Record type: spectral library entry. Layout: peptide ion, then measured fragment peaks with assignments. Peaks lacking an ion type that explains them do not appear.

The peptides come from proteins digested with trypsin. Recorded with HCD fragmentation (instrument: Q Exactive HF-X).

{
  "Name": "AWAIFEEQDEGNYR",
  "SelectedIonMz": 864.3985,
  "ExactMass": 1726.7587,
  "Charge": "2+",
  "peaks": [[120.083, 166, "imm. F"], [136.077, 34, "imm. Y"], [157.136, 66, "int. AI-28"], [159.094, 62, "imm. W"], [175.121, 91, "y1"], [185.131, 40, "int. AI"], [230.132, 194, "a2"], [233.168, 42, "int. IF-28"], [258.127, 748, "b2"], [261.162, 38, "int. IF"], [277.121, 58, "int. FE"], [329.165, 1000, "b3"], [332.202, 37, "int. AIF"], [338.186, 52, "y2"], [371.212, 33, "int. WAI"], [414.254, 103, "a4"], [442.250, 104, "b4"], [509.253, 155, "y4"], [638.297, 182, "y5"], [753.324, 129, "y6"], [881.385, 156, "y7"], [1010.429, 263, "y8"], [1121.457, 36, "y9-18"], [1139.474, 315, "y9"], [1269.515, 34, "y10-17"], [1286.545, 621, "y10"], [1399.630, 160, "y11"], [1470.670, 143, "y12"]]
}
Match probability: 0.99

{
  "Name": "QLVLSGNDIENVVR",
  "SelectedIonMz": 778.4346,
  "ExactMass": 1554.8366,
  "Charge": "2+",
  "peaks": [[101.073, 109, "a1"], [175.121, 225, "y1"], [185.167, 117, "int. LV-28"], [201.126, 111, "int. LS"], [213.163, 115, "int. LV"], [214.158, 741, "a2"], [224.142, 311, "b2-18"], [225.126, 87, "b2-17"], [229.120, 39, "int. DI"], [242.153, 896, "b2"], [274.190, 134, "y2"], [300.198, 37, "int. VLS"], [313.227, 55, "a3"], [323.212, 265, "b3-18"], [324.194, 323, "b3-17"], [341.223, 760, "b3"], [373.259, 42, "y3"], [436.298, 90, "b4-18"], [437.283, 94, "b4-17"], [454.310, 58, "b4"], [487.306, 158, "y4"], [524.319, 60, "b5-17"], [616.350, 179, "y5"], [729.436, 214, "y6"], [769.431, 472, "p-18^2"], [769.931, 531, "p-18^2+i"], [844.463, 125, "y7"], [958.504, 134, "y8"], [998.510, 38, "y9-17"], [1015.529, 603, "y9"], [1084.556, 41, "y10-18"], [1085.533, 72, "y10-17"], [1102.562, 1000, "y10"], [1198.630, 45, "y11-17"], [1215.647, 746, "y11"], [1314.718, 423, "y12"]]
}
Match probability: 0.99

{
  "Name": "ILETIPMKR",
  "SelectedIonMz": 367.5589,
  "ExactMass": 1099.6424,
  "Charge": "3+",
  "peaks": [[175.121, 193, "y1"], [199.183, 276, "a2"], [227.178, 60, "b2"], [266.161, 235, "y4^2"], [326.175, 131, "int. LET-18"], [344.184, 117, "int. LET"], [428.746, 90, "y7-18^2"], [434.260, 77, "y3"], [437.750, 63, "y7^2"], [494.290, 67, "y8^2"], [531.314, 1000, "y4"], [644.400, 101, "y5"], [745.449, 246, "y6"], [874.494, 70, "y7"]]
}
Match probability: 0.99

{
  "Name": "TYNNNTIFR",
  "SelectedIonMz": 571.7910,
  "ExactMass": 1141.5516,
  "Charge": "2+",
  "peaks": [[120.082, 164, "imm. F"], [136.077, 1000, "imm. Y"], [158.095, 28, "y1-17"], [175.121, 156, "y1"], [237.126, 913, "a2"], [247.110, 35, "b2-18"], [265.121, 112, "b2"], [322.191, 108, "y2"], [435.278, 62, "y3"], [536.326, 95, "y4"], [650.370, 100, "y5"], [764.415, 163, "y6"], [861.432, 129, "y7-17"], [878.458, 543, "y7"]]
}
Match probability: 0.99

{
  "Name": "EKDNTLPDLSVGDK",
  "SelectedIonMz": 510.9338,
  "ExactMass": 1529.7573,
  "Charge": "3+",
  "peaks": [[129.104, 271, "y1-18"], [130.088, 107, "y1-17"], [147.115, 185, "y1"], [240.137, 96, "b2-18"], [258.148, 122, "b2"], [319.167, 233, "y3"], [326.174, 86, "int. LPD"], [413.209, 66, "int. PDLS"], [415.722, 517, "y8^2"], [418.236, 129, "y4"], [469.207, 58, "b4-18"], [505.269, 230, "y5"], [570.259, 288, "b5-18"], [588.269, 233, "b5"], [618.353, 257, "y6"], [683.343, 65, "b6-18"], [684.330, 106, "b6-17"], [733.381, 241, "y7"], [830.436, 1000, "y8"]]
}
Match probability: 0.99